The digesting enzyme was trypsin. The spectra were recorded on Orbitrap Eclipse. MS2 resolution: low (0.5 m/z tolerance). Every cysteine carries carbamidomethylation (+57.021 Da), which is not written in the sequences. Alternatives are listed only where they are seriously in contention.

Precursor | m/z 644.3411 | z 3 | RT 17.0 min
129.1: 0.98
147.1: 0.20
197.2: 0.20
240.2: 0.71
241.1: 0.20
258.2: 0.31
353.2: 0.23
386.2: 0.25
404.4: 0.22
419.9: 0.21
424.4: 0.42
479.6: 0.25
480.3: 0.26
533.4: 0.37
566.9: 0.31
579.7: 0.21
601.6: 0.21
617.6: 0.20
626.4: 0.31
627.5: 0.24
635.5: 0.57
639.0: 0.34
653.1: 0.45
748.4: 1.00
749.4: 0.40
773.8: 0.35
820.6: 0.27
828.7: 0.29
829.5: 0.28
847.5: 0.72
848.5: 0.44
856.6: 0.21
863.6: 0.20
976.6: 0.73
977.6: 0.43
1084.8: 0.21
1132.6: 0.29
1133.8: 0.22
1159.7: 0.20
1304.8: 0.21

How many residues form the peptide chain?
Residues: 17.

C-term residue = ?
Lysine (K)

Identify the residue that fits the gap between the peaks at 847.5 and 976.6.
Peak-to-peak difference 129.1; matches glutamate (E), residue mass 129.0.

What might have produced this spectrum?
1. EKQLQATGVEVSQEKEK, 0.99

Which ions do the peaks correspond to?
{"y1-H2O": 129.1, "y1": 147.1, "b2-H2O": 240.2, "b2": 258.2, "b3": 386.2, "y3": 404.4, "b8-H2O++": 419.9, "y7++": 424.4, "y4": 533.4, "y10++": 566.9, "y16+++": 601.6, "y11++": 617.6, "y12++": 653.1, "y6": 748.4, "y6 iso1": 749.4, "y14++": 773.8, "b15++ or y15-H2O++": 828.7, "y7": 847.5, "y7 iso1": 848.5, "b8": 856.6, "y8": 976.6, "y8 iso1": 977.6, "y10": 1132.6, "y10 iso1": 1133.8, "y12": 1304.8}

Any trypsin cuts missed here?
missed=2; after K2 and K15.

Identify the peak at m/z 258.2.
m/z 258.2 is assigned as b2, that is, the first 2 residues (EK), charge 1+.